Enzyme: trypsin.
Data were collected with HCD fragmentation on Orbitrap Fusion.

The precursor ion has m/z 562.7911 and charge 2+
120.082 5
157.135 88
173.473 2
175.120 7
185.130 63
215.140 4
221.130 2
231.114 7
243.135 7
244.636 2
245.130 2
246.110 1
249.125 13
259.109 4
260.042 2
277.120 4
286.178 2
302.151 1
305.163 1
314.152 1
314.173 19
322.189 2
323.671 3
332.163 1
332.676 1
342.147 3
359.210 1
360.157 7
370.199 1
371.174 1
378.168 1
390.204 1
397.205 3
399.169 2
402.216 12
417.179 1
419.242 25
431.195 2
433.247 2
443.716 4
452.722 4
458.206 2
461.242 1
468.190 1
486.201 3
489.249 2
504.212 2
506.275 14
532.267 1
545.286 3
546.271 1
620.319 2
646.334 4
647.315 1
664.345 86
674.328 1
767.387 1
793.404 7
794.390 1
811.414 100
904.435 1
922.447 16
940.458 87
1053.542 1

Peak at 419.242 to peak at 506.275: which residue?
Gap: 87.033 | Match: serine (S) | Residue mass: 87.032

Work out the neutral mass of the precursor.
It is 1123.568 Da, since (m/z − 1.00728) × 2 gives that value.

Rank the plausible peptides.
ALEFTGSPFR, near certain, 99%

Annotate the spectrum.
811.414 -> y7, 157.135 -> a2, 940.458 -> y8, 664.345 -> y6, 185.130 -> b2, 419.242 -> y3, 314.173 -> b3, 922.447 -> y8-H2O, 506.275 -> y4, 249.125 -> FT internal, 402.216 -> y3-NH3, 793.404 -> y7-H2O, 360.157 -> EFT-H2O internal, 231.114 -> FT-H2O internal, 243.135 -> LE internal, 175.120 -> y1, 120.082 -> immonium F, 277.120 -> EF internal, 646.334 -> y6-H2O, 215.140 -> LE-CO internal, 259.109 -> EF-H2O internal, 323.671 -> y6-H2O++, 397.205 -> y7-H2O++, 545.286 -> y5-H2O, 286.178 -> a3, 245.130 -> PF internal, 433.247 -> a4, 221.130 -> FT-CO internal, 322.189 -> y2, 489.249 -> y4-NH3, 314.152 -> SPF-H2O internal, 378.168 -> EFT internal, 546.271 -> y5-NH3, 794.390 -> y7-NH3, 461.242 -> b4, 647.315 -> y6-NH3, 390.204 -> LEF internal, 332.163 -> SPF internal, 1053.542 -> y9, 305.163 -> y2-NH3, 246.110 -> TGS internal, 332.676 -> y6++